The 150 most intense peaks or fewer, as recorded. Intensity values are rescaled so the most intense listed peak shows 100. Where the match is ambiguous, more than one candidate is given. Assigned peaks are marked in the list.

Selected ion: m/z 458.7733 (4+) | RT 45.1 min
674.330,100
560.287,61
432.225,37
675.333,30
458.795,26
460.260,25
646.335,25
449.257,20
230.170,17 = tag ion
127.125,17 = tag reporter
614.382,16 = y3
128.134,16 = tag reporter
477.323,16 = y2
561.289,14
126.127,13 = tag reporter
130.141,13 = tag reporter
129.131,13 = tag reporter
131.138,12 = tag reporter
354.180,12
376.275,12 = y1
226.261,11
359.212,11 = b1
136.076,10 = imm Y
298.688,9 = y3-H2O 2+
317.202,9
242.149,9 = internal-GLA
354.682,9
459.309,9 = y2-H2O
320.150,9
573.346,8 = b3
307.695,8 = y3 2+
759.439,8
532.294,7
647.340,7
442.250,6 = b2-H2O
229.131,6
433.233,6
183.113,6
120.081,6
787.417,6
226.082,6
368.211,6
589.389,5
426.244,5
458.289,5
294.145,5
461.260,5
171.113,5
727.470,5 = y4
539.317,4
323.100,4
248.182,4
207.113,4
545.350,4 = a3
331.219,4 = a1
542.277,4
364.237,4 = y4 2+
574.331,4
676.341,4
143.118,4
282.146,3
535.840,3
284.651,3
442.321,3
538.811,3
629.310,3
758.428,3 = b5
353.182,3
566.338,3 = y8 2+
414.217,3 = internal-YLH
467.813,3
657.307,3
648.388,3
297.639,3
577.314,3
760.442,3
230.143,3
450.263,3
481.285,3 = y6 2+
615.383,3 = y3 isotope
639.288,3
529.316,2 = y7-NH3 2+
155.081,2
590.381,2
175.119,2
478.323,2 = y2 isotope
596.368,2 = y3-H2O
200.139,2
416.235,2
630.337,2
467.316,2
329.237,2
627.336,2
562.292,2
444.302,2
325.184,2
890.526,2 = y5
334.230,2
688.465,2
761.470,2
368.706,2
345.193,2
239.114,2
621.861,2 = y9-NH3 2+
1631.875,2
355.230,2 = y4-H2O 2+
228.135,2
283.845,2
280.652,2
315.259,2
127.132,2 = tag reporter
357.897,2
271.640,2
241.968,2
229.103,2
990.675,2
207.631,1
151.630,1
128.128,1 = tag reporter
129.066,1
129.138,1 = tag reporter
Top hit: (tmt)-ETLQGLAYLHTK(tmt) (confidence 99%)
Modifications: a TMT 6/10/11-plex tag on the N-terminus and a TMT 6/10/11-plex tag on K12 | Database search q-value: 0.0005 | Neutral mass: 1831.064 Da

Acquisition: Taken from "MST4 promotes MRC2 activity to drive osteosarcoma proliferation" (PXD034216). The sample comes from Homo sapiens. Sample details: strain: SaOS-2; material: osteosarcoma cells; tmt mix: MST4 overexpression and empty vector control, three replicates each. Digestion was done with trypsin. Fragmentation was carried out by HCD, with Orbitrap Fusion as the instrument.